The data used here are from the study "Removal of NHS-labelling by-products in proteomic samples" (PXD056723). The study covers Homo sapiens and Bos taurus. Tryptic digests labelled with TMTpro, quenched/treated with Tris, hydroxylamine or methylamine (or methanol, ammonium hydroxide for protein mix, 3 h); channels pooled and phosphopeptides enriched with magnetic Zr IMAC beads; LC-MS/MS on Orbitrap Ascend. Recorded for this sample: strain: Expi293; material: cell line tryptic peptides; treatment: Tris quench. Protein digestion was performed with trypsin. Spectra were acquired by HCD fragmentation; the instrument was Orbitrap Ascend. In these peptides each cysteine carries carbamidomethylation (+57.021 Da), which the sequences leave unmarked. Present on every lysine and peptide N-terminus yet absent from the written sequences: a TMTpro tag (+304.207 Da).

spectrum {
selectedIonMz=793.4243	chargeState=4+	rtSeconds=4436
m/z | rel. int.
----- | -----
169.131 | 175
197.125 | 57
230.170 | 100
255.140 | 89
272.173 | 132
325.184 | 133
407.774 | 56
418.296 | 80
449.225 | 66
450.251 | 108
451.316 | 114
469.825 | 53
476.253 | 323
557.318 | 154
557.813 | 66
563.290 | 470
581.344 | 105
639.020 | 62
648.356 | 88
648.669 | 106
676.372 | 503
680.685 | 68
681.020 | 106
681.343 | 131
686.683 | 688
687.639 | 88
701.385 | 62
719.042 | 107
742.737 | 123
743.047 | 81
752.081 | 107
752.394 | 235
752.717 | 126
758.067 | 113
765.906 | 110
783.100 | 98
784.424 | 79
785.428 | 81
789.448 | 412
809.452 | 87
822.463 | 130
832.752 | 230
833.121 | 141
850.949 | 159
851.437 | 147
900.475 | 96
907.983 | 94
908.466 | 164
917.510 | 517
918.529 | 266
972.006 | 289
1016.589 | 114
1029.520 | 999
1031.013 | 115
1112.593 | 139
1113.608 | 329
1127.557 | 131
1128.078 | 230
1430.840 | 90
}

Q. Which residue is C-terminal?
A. Arginine (R).

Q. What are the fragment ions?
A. y2 +PR = 272.17, y4 +GF = 476.25, y5 +S = 563.29, y6 +L = 676.37, y7 +L = 789.45, y8 +Q = 917.51, y9 +V = 1016.59, y10++ +P = 557.32, b1 +L = 418.30, b4 +YVE = 809.45, b9++ = 701.39, b10++ +E = 765.91, b11++ +L = 822.46, b12++ +G = 850.95, b14++ +GG = 907.98, b15++ +Q = 972.01, b16++ +D = 1029.52, b16+++ = 686.68, b17+++ +P = 719.04, y2-NH3 = 255.14, y8-NH3 = 900.48, y8-H2O++ = 450.25, PV-CO internal = 169.13, PV internal = 197.13, PVQ internal = 325.18

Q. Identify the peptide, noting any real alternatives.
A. LYVELHRGEELGGGQDPVQLLSGFPR (prob. 0.99)

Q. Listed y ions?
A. y2, y4, y5, y6, y7, y8, y9 and y10.

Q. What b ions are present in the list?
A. b1, b4, b9, b10, b11, b12, b14, b15, b16 and b17.

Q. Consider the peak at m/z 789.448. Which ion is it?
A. The ion at m/z 789.448 is y7, corresponding to the last 7 residues (LLSGFPR), charge 1+.

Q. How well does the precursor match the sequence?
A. The mass error is -5.2 ppm, as the calculated m/z is 793.4284.